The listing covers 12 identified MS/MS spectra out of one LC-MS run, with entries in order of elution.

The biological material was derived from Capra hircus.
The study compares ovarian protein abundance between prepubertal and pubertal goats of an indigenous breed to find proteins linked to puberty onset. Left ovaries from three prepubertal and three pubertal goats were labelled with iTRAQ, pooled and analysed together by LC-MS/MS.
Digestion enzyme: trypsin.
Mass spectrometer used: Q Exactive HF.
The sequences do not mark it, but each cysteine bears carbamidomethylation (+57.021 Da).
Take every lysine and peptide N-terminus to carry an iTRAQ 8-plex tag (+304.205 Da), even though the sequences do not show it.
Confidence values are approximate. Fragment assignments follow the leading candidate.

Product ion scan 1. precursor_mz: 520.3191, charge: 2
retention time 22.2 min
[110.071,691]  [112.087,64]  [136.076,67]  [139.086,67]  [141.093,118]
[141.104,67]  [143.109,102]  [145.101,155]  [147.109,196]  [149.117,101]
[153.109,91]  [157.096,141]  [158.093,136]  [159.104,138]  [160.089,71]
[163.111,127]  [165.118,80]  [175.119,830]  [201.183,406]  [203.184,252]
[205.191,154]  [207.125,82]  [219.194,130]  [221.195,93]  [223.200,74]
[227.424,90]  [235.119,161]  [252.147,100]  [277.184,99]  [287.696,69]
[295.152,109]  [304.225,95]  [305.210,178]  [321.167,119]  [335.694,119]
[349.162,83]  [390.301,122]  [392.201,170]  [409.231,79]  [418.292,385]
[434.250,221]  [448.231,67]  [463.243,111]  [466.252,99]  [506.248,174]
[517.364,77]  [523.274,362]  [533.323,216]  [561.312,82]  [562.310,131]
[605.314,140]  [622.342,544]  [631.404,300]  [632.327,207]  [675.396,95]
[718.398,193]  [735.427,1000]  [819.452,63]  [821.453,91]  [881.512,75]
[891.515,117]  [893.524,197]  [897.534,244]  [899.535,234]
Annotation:
  110.071 imm H
  112.087 imm R-NH3
  158.093 y1-NH3
  175.119 y1
  295.152 y2-NH3
  305.210 intact tag
  349.162 int(GGPH)
  390.301 a1
  392.201 y3-NH3
  409.231 y3
  418.292 b1
  466.252 y4
  506.248 y5-NH3
  517.364 b2
  523.274 y5
  605.314 y6-NH3
  622.342 y6
  631.404 b4
Assignment: LVGGPHR
ID confidence: near certain, 99%
Mods: only the fixed ones | Bonds covered: 5 of 6 | Order not fixed by the main ion series: P5-H6

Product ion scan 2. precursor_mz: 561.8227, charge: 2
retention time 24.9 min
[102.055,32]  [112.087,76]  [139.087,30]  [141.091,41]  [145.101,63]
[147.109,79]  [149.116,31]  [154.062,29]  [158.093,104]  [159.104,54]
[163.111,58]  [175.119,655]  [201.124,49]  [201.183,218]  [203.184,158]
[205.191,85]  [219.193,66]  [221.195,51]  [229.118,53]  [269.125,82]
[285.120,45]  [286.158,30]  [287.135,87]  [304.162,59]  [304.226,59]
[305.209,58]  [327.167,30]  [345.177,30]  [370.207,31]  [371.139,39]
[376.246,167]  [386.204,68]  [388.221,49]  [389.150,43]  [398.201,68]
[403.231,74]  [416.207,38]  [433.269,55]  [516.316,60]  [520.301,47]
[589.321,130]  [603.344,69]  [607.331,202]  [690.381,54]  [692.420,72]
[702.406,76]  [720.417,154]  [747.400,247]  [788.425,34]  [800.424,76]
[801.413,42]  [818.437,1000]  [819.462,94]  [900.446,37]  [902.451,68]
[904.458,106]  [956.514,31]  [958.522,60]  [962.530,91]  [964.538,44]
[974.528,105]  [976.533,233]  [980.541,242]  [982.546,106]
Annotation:
  102.055 imm E
  112.087 imm R-NH3
  158.093 y1-NH3
  175.119 y1
  287.135 y2-NH3
  304.162 y2
  345.177 int(GSSL)
  376.246 b1
  386.204 y3-NH3
  403.231 y3
  433.269 b2
  516.316 y4
  520.301 b3
  589.321 b4-H2O
  603.344 y5
  607.331 b4
  690.381 y6
  692.420 a5
  702.406 b5-H2O
  720.417 b5
  747.400 y7
Assignment: AGSSLVER
ID confidence: near certain, 99%
Mods: only the fixed ones | Bonds covered: 7 of 7 | Order not fixed by the main ion series: none

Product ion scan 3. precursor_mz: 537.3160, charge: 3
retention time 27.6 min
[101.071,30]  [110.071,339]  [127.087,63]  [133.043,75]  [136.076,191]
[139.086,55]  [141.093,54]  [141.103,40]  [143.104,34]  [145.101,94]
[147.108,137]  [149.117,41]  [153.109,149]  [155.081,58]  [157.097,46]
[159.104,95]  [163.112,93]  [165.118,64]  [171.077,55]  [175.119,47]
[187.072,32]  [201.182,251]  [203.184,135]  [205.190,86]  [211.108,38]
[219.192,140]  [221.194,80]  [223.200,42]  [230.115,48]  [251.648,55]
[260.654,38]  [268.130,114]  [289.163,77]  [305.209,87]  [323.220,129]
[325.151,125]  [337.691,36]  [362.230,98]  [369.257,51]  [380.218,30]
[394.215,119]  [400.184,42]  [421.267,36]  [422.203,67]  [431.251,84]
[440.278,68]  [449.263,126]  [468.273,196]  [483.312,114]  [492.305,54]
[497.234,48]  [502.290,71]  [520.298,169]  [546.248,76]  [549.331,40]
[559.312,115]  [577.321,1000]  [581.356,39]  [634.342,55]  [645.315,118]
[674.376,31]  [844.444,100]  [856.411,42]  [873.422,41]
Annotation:
  133.043 imm C(cam)
  175.119 y1
  289.163 y3
  369.257 b1++
  483.312 b3++
  546.248 y5
  645.315 y6
  856.411 y8-NH3
  873.422 y8
Assignment: KLDVPCGGR
ID confidence: very likely, 90%
Mods: only the fixed ones | Bonds covered: 5 of 8 | Order not fixed by the main ion series: L2-D3, P5-C6

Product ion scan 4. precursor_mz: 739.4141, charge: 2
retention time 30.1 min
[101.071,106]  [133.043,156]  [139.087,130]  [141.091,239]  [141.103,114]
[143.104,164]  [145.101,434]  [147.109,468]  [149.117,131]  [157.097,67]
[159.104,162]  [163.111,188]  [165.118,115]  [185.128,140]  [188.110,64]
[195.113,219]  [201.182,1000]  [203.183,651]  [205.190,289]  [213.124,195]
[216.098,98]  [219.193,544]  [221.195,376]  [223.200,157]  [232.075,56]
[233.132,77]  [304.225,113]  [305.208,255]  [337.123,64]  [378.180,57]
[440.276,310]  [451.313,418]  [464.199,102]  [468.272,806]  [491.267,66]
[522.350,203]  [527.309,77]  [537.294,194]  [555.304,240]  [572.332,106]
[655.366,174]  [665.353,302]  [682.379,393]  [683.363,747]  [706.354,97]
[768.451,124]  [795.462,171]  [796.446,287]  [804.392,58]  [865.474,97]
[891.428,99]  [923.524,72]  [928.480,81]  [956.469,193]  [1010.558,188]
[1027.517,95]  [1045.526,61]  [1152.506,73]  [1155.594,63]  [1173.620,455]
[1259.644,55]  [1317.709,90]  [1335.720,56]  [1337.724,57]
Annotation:
  101.071 imm Q
  133.043 imm C(cam)
  305.208 intact tag
  440.276 a1
  451.313 y1
  468.272 b1
  522.350 y2
  527.309 a2
  537.294 b2-H2O
  555.304 b2
  655.366 a3
  665.353 b3-H2O
  682.379 y3
  683.363 b3
  768.451 a4
  795.462 y4
  796.446 b4
  923.524 y5
  928.480 a5
  956.469 b5
  1010.558 y6
  1027.517 b6
Assignment: YSQICAK
ID confidence: near certain, 99%
Mods: only the fixed ones | Bonds covered: 6 of 6 | Order not fixed by the main ion series: none

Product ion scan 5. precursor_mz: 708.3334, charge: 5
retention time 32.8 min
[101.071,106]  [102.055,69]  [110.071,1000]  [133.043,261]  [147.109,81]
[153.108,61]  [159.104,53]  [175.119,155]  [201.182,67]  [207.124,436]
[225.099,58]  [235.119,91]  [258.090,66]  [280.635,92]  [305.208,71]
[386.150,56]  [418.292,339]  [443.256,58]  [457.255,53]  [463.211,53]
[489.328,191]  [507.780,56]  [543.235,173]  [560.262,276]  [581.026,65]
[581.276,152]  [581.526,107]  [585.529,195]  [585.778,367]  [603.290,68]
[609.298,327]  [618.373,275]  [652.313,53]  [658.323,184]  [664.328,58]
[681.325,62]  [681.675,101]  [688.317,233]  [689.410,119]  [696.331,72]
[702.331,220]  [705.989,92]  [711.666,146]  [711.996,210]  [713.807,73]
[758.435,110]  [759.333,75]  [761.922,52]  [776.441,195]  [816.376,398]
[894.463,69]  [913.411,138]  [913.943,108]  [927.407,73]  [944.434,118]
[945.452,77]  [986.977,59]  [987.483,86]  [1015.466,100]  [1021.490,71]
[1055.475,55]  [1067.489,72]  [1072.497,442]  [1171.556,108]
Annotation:
  101.071 imm Q
  102.055 imm E
  110.071 imm H
  133.043 imm C(cam)
  175.119 y1
  207.124 int(PH-CO)
  225.099 int(SH)
  235.119 int(PH)
  258.090 int(CP)
  280.635 y4++
  386.150 int(PCQ)
  418.292 b1
  457.255 b6++
  463.211 y3
  489.328 b2
  507.780 b7++
  543.235 y4-NH3
  560.262 y4
  609.298 b14+++
  618.373 b3
  658.323 b15+++
  688.317 y6
  689.410 b4
  711.666 b16+++
  711.996 b16+++ isotope
  758.435 b5-H2O
  776.441 b5
  816.376 y8
  927.407 y9-NH3
  944.434 y9
  986.977 b15++
  987.483 b15++ isotope
  1015.466 y10
  1055.475 y11-NH3
  1072.497 y11
  1171.556 y12
Assignment: LAEASHTCGRPPEDFCPHVGAQGAGAPCQR
ID confidence: near certain, 99%
Mods: only the fixed ones | Bonds covered: 19 of 29 | Order not fixed by the main ion series: C8-D14, P17-H18, G23-A24, G25-A26, C28-Q29

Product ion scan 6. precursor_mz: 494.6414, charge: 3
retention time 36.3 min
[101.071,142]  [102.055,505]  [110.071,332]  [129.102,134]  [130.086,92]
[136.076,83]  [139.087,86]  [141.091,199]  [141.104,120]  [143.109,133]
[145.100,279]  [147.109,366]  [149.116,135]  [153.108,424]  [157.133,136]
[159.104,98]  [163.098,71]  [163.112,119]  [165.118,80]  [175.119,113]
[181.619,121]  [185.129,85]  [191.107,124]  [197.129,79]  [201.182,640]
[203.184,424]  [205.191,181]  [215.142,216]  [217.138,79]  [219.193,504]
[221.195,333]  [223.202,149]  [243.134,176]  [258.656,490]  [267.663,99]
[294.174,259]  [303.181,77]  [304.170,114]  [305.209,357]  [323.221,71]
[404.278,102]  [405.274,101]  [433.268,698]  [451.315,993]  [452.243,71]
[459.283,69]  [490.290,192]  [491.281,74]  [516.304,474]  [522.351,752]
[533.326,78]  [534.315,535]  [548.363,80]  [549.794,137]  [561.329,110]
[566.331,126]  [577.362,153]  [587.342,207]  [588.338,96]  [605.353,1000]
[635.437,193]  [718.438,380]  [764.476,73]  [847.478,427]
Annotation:
  101.071 imm Q
  102.055 imm E
  305.209 intact tag
  405.274 a1
  433.268 b1
  451.315 y1
  516.304 b2-H2O
  522.351 y2
  534.315 b2
  577.362 a3
  587.342 b3-H2O
  605.353 b3
  635.437 y3
  718.438 b4
  764.476 y4
  847.478 b5
Assignment: QTALELAK
ID confidence: near certain, 99%
Mods: only the fixed ones | Bonds covered: 7 of 7 | Order not fixed by the main ion series: none

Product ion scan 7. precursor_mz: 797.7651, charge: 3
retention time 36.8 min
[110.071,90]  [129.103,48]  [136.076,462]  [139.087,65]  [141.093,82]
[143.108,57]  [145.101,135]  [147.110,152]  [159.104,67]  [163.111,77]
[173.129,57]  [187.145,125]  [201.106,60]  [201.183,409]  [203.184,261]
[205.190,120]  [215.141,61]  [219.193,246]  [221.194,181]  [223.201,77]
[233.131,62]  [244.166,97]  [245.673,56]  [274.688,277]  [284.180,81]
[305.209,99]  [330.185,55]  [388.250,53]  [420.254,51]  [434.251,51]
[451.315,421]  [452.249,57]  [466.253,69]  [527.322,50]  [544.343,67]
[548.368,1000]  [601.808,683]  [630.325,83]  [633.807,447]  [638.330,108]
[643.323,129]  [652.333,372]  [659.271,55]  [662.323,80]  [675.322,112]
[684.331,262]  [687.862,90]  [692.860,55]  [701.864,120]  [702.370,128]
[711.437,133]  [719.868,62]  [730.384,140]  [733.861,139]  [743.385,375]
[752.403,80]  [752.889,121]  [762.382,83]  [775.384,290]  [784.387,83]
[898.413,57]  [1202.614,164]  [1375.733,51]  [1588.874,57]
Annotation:
  136.076 imm Y
  274.688 y2++
  451.315 y1
  452.249 b1
  466.253 b5++
  548.368 y2
  633.807 b8++
  675.322 b9-H2O++
  684.331 b9++
  711.437 y3
  733.861 b10++
  775.384 b11-H2O++
  784.387 b11++
  1202.614 b8-CH4SO
Assignment: M(+15.99)RPPEGYDTVTLYPK
ID confidence: near certain, 99%
Mods: oxidation on M1 | Bonds covered: 9 of 14 | Order not fixed by the main ion series: R2-E5, G6-D8

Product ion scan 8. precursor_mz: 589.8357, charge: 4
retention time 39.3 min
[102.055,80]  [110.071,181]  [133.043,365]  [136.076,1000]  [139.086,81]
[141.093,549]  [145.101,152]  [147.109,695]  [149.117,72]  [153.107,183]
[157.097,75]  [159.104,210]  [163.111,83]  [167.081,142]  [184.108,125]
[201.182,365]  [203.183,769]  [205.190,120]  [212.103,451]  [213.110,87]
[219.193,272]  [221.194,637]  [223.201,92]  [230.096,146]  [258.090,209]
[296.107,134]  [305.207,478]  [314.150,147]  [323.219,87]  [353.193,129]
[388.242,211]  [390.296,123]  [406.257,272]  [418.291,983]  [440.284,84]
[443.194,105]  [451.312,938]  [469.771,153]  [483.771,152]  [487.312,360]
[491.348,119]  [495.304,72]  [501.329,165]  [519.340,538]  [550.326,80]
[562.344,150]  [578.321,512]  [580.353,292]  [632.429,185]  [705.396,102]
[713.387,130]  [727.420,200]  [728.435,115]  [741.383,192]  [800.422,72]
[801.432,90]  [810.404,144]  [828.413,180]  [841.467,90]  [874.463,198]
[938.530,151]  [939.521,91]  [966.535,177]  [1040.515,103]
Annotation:
  102.055 imm E
  133.043 imm C(cam)
  136.076 imm Y
  406.257 b1
  451.312 y1
  491.348 a2
  501.329 b2-H2O
  519.340 b2
  632.429 b3
Assignment: TLIPCYEEYKK
ID confidence: very likely, 90%
Mods: only the fixed ones | Bonds covered: 4 of 10 | Order not fixed by the main ion series: P4-K10

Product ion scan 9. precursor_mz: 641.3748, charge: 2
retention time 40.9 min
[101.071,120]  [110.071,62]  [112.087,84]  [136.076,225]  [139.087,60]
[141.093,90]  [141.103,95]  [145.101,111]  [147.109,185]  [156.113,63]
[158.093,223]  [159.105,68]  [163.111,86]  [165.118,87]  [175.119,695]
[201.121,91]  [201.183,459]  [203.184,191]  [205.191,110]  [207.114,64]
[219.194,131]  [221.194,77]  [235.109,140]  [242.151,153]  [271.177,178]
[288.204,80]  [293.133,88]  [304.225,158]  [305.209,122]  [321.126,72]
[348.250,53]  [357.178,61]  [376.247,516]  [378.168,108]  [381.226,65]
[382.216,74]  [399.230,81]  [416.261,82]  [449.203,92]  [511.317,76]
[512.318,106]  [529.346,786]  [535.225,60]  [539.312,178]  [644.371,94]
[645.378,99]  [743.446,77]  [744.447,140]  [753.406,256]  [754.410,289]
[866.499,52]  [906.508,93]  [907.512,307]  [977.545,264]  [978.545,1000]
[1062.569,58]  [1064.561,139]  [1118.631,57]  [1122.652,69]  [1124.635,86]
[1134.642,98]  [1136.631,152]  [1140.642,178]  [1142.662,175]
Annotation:
  101.071 imm Q
  112.087 imm R-NH3
  136.076 imm Y
  158.093 y1-NH3
  175.119 y1
  271.177 y2-NH3
  288.204 y2
  348.250 a1
  357.178 int(DLQ)
  376.247 b1
  378.168 int(YVD)
  399.230 y3-NH3
  416.261 y3
  511.317 a2
  512.318 y4-NH3
  529.346 y4
  539.312 b2
  644.371 y5
  743.446 y6
  753.406 b4
  866.499 b5
  906.508 y7
Assignment: AYVDLQLR
ID confidence: near certain, 99%
Mods: only the fixed ones | Bonds covered: 7 of 7 | Order not fixed by the main ion series: none

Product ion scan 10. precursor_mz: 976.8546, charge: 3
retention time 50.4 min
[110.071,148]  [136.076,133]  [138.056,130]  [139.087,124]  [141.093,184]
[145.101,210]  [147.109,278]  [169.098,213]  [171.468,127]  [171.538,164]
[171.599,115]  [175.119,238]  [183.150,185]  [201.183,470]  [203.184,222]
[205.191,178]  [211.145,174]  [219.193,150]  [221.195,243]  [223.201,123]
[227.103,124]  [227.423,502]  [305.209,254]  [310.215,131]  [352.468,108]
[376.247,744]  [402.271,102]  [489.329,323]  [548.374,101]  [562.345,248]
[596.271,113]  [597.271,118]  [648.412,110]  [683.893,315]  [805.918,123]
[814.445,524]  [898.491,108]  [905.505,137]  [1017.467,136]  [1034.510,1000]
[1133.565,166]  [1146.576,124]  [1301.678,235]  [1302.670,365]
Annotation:
  169.098 int(PA)
  175.119 y1
  183.150 int(PL-CO)
  211.145 int(PL)
  305.209 intact tag
  376.247 b1
  489.329 b2
  548.374 a3
  562.345 b5++
  596.271 y4
  683.893 b7++
  814.445 b9++
  898.491 b11++
  1017.467 y8-NH3
  1034.510 y8
  1133.565 y9
  1301.678 y11
  1302.670 y11 isotope
Assignment: ALSKDQDFNPAVPLVENFCR
ID confidence: very likely, 90%
Mods: only the fixed ones | Bonds covered: 9 of 19 | Order not fixed by the main ion series: S3-D5, Q6-D7, F8-N9, P10-A11, P13-E16, N17-C19

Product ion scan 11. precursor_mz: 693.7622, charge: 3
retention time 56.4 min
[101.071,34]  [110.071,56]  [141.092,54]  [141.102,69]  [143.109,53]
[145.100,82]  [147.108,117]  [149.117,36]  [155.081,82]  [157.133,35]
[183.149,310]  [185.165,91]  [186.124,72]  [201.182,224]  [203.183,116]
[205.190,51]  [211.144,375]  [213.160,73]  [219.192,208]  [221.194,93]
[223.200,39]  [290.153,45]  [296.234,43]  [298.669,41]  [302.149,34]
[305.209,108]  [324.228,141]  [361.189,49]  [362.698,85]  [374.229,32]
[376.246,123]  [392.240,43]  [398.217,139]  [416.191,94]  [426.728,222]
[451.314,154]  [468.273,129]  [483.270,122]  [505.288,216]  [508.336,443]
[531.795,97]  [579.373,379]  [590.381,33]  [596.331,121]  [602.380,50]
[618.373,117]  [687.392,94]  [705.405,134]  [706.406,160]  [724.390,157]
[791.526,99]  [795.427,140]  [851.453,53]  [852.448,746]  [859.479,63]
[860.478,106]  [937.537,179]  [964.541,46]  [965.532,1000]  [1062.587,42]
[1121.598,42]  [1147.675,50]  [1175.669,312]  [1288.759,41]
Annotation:
  101.071 imm Q
  183.149 int(LP-CO)
  185.165 int(IV-CO)
  211.144 int(LP)
  213.160 int(IV)
  305.209 intact tag
  324.228 int(LPL)
  451.314 y1
  468.273 b1
  508.336 y2
  579.373 y3
  596.331 b2
  724.390 b3
  791.526 y5
  795.427 b4
  852.448 b5
  937.537 a6
  965.532 b6
  1062.587 b7
  1147.675 a8
  1175.669 b8
  1288.759 b9
Assignment: YQQAGLPLIVLAGK
ID confidence: near certain, 99%
Mods: only the fixed ones | Bonds covered: 12 of 13 | Order not fixed by the main ion series: V10-L11

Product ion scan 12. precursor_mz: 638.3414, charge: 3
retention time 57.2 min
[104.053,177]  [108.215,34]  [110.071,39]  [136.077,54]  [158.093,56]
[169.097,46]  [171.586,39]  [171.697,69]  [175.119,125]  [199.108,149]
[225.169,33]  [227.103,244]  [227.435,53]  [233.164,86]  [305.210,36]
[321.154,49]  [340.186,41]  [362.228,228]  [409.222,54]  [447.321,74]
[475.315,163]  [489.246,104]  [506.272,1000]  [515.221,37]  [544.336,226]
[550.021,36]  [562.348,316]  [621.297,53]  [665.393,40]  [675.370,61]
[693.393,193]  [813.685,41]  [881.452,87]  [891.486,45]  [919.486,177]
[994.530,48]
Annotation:
  104.053 imm M
  136.077 imm Y
  158.093 y1-NH3
  169.097 int(PA)
  175.119 y1
  199.108 int(PE-CO)
  227.103 int(PE)
  321.154 y2-NH3
  340.186 int(PEL)
  362.228 b1
  409.222 y3
  447.321 a2
  475.315 b2
  489.246 y4-NH3
  506.272 y4
  544.336 b3-H2O
  562.348 b3
  621.297 y5
  665.393 a4
  675.370 b4-H2O
  693.393 b4
  881.452 y7
  891.486 a6
  919.486 b6
  994.530 y8
Assignment: GISMPELFLDPAYR
ID confidence: near certain, 99%
Mods: only the fixed ones | Bonds covered: 10 of 13 | Order not fixed by the main ion series: P5-E6, F8-L9, A12-Y13